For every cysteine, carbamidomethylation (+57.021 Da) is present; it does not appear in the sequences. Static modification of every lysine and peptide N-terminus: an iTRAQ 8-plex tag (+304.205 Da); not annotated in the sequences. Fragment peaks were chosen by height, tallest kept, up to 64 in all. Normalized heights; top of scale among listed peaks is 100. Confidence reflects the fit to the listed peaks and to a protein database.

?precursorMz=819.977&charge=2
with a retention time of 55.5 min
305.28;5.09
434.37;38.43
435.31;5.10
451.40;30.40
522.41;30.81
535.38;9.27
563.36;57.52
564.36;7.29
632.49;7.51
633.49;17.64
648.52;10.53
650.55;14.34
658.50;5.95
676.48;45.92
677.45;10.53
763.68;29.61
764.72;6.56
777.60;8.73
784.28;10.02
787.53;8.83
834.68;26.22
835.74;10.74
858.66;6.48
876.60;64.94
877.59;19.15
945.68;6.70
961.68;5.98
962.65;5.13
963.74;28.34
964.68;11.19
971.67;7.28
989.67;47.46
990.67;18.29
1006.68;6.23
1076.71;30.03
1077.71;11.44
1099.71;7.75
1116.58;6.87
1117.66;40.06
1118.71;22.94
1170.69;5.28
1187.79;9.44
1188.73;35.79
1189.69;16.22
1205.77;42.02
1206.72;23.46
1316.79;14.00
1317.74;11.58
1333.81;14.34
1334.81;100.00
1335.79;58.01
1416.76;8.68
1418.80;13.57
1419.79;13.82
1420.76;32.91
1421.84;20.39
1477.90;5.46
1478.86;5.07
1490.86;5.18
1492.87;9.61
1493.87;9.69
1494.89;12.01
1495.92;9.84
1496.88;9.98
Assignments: y1 = 451.40, y2 = 522.41, y3 = 650.55, y4 = 763.68, y5 = 834.68, y6 = 963.74, y7 = 1076.71, y8 = 1205.77, b1 = 434.37, b2 = 563.36, b3 = 676.48, b5 = 876.60, b6 = 989.67, b7 = 1117.66, b8 = 1188.73, y3-H2O = 632.49, y3-NH3 = 633.49, y6-H2O = 945.68, y8-H2O = 1187.79, b3-H2O = 658.50, b4-H2O = 787.53, b5-H2O = 858.66, b6-H2O = 971.67, b7-H2O = 1099.71, b8-H2O = 1170.69, a2 = 535.38, a3 = 648.52, a6 = 961.68, b1 M+1 = 435.31, b2 M+1 = 564.36, b3 M+1 = 677.45, y4 M+1 = 764.72, y5 M+1 = 835.74, b5 M+1 = 877.59, y6 M+1 = 964.68, b6 M+1 = 990.67, y7 M+1 = 1077.71, b7 M+1 = 1118.71, b8 M+1 = 1189.69, y8 M+1 = 1206.72
Ranked matches: {"EELEALQAK": "99%"}
Mods: only the fixed ones
Formula: C58[13C]14H123N17[15N]2O23
Bond coverage: 8 of 8
From protein: Exostosin glycosyltransferase 2 (Ext2, A0A0G2KAH7)
Neutral mass: 1637.939 Da
Order taken from the database: none

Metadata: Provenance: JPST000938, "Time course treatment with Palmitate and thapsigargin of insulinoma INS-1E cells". The material is from Rattus rattus. Recorded for this sample: material: INS-1E insulinoma cells; strain: INS-1E. Proteins were cut into peptides with trypsin. Fragmentation: CID; instrument: LTQ Orbitrap Velos. MS2 resolution: low (0.5 m/z tolerance).